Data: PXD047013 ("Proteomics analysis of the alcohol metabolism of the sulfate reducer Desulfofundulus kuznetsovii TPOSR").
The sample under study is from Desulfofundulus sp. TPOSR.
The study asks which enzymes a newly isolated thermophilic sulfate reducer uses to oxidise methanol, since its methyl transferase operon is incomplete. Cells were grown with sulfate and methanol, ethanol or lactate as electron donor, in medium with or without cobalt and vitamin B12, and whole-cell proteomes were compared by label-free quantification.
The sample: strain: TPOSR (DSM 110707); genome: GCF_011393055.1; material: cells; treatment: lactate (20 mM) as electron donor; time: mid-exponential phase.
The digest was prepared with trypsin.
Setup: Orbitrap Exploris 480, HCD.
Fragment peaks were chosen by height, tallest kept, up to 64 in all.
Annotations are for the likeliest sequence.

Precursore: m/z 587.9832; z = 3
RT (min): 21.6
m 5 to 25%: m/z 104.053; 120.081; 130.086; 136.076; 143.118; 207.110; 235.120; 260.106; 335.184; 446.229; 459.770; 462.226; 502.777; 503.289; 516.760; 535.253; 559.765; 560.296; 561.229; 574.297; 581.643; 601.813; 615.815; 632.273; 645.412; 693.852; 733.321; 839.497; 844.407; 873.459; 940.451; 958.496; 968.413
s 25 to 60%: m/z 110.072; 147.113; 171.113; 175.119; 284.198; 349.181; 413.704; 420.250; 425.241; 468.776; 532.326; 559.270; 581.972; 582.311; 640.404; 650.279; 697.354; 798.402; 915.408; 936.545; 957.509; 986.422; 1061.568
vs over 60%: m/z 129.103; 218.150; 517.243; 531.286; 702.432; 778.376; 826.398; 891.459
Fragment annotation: immonium H at 110.072, immonium F at 120.081, y1 at 175.119, b5 2+ at 349.181, b6 2+ at 413.704, y7 2+ at 420.250, b7 2+ at 462.226, y8 2+ at 468.776, y4 at 532.326, b9 2+ at 559.270, b4 at 560.296, p-NH3 3+ at 582.311, b10 2+ at 615.815, y5 at 645.412, b5 at 697.354, y6 at 702.432, a6 at 798.402, b6 at 826.398, y7 at 839.497, y8 at 936.545
First choice: RQQFHEPHGLPIFR (confident, 99%)
Chemical formula: C81H120N26O19 | Monoisotopic mass: 1760.9223 Da | Intensity explained: 36% | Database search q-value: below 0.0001 | Protein match: Phosphoribosylformylglycinamidine synthase subunit PurQ (purQ, A0A1M6J4J2) | Residues: 237-250